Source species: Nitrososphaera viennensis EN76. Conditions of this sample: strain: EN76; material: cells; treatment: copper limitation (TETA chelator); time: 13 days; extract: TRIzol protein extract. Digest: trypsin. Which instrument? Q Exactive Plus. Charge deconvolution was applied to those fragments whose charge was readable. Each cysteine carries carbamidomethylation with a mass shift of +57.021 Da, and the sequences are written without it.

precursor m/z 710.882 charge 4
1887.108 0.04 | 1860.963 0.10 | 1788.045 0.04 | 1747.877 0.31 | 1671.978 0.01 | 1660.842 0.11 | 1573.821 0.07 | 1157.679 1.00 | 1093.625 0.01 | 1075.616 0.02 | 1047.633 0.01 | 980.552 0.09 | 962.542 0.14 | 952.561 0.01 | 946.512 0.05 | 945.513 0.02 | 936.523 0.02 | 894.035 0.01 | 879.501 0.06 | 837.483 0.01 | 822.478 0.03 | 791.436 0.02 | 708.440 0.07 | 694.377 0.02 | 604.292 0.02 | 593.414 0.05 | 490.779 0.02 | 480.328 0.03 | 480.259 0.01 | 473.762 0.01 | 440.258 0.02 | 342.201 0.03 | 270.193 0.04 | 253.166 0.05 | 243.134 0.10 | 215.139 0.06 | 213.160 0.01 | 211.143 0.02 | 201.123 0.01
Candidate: IRPLIDNGTISSWDDPRLPTLSAFR
How sure: 99%
Modifications: none; Molecular formula: C127H202N36O38; Bond coverage: 13 of 24; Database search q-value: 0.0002; Organism: Nitrososphaera viennensis; Neutral mass: 2839.499 Da; Residues the ladder does not order: I1-R2, P3-L4, W13-D15, P16-L18, P19-L21, S22-R25
Interpreted peaks: 480.259: y4 | 791.436: y7 | 1157.679: y10 | 1573.821: y13 | 1660.842: y14 | 1747.877: y15 | 1860.963: y16 | 270.193: b2 | 480.328: b4 | 593.414: b5 | 708.440: b6 | 822.478: b7 | 879.501: b8 | 440.258: b8^2+ | 980.552: b9 | 490.779: b9^2+ | 1093.625: b10 | 253.166: b2-NH3 | 962.542: b9-H2O | 1075.616: b10-H2O | 952.561: a9 | 201.123: IS internal | 211.143: PL internal | 215.139: TI internal | 342.201: LID internal